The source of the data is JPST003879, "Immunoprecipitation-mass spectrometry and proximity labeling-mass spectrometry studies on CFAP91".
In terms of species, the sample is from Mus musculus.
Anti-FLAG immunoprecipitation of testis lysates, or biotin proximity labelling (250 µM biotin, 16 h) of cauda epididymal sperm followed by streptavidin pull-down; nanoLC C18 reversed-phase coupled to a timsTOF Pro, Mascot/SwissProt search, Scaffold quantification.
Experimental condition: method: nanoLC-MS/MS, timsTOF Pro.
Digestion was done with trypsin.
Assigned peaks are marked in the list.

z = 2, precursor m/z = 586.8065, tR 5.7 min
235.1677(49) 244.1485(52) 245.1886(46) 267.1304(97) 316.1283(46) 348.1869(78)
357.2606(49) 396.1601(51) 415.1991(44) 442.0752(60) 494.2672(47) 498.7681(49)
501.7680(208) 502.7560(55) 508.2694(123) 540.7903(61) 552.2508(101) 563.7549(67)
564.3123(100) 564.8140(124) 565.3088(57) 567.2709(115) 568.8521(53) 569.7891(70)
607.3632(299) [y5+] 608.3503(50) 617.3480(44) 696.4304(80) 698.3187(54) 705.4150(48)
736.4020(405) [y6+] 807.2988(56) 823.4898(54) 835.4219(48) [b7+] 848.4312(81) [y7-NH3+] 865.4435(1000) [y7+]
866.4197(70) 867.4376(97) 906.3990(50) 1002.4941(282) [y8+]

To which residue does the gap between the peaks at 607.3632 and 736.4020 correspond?
With a residue mass of 129.0426, glutamate (E) matches the gap of 129.0388.

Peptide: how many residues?
Its length is 9 residues.

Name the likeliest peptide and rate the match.
  (cam)-LHEEGVIYR (confidence 85%)

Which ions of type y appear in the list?
y5, y6, y7 and y8.

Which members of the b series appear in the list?
b7.

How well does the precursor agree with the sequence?
With a calculated m/z of 586.8066, the error comes to -0.1 ppm.

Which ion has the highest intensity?
The peak at m/z 865.4435 belongs to y7+, i.e. the last 7 residues (EEGVIYR), charge 1+.